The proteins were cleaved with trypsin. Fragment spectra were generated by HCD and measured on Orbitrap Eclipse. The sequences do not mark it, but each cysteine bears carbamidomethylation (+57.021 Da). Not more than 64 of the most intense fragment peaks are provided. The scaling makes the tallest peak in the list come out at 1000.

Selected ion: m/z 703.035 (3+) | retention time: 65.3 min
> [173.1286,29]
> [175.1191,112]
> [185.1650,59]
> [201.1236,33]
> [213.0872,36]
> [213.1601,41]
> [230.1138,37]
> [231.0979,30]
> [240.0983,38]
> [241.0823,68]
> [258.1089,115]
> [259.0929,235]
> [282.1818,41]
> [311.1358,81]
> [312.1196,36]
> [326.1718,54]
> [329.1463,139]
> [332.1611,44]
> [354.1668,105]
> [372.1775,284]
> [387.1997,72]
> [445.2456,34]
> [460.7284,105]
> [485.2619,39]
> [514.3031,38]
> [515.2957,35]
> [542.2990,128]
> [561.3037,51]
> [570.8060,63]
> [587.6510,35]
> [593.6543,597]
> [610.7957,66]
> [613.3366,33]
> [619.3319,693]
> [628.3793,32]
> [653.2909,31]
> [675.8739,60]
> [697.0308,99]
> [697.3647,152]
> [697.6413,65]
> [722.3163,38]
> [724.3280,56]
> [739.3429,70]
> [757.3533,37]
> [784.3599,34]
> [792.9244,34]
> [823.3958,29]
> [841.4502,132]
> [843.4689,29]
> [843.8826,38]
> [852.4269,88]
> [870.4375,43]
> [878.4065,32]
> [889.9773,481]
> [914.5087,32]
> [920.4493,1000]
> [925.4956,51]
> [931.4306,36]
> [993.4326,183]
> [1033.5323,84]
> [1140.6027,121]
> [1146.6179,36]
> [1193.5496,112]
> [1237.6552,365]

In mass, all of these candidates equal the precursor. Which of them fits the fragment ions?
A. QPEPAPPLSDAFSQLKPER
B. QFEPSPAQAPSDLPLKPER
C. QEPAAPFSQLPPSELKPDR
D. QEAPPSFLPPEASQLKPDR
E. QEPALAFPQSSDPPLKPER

D = QEAPPSFLPPEASQLKPDR. Counting the matched b and y ions gives 2 for A, 3 for B, 7 for C, 19 for D and 4 for E.

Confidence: almost certain
Fragment ions:
175.1191	y1 +R
387.1997	y3 +PD
515.2957	y4 +K
628.3793	y5 +L
843.4689	y7 +SQ
914.5087	y8 +A
1140.6027	y10 +PE
570.8060	y10^2
1237.6552	y11 +P
619.3319	y11^2
675.8739	y12^2 +L
792.9244	y14^2 +SF
841.4502	y15^2 +P
889.9773	y16^2 +P
593.6543	y16^3
925.4956	y17^2 +A
258.1089	b2 +QE
329.1463	b3 +A
757.3533	b7
870.4375	b8 +L
240.0983	b2-H2O
241.0823	b2-NH3
311.1358	b3-H2O
312.1196	b3-NH3
739.3429	b7-H2O
852.4269	b8-H2O
230.1138	a2
697.0308	prec-H2O^3
697.3647	prec-NH3^3
213.0872	PD internal
332.1611	PSF internal
445.2456	PSFL internal
542.2990	PPSFL internal
Likely interfering peptide: EEIIPVAAEYDR (2+, m/z 702.86): b2 259.0929, b3 372.1775, b4 485.2619, y5 653.2909, y6 724.3280, y7 823.3958, y8 920.4493, y9 1033.5323, y10 1146.6179